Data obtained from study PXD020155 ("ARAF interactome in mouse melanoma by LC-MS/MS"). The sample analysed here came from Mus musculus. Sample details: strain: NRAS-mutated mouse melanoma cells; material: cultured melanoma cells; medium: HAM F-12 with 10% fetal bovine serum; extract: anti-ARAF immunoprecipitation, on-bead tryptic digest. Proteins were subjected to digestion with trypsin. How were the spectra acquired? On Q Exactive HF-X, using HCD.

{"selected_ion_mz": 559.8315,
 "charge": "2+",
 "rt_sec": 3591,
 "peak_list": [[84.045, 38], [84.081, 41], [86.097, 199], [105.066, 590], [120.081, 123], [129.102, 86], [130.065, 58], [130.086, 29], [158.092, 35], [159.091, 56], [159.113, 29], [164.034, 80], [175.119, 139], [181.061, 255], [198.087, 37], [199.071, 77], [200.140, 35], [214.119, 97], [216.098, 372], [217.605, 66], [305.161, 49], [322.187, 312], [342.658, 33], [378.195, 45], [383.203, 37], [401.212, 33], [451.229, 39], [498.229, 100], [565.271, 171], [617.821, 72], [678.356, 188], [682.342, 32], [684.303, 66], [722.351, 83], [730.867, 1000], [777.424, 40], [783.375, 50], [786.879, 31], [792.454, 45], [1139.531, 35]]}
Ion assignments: {"y7+": 792.454, "b2+ +VN": 214.119, "y1-H2O+": 129.102, "y1-NH3+": 130.086, "imm. E-H2O": 84.045, "imm. K-NH3": 84.081, "imm. L/I": 86.097, "imm. F": 120.081}
Peptide: VNLAELFKGK (about even, 60%); or GRSRGLFLGR (less likely, 10%)
Observed mass: 1117.648 Da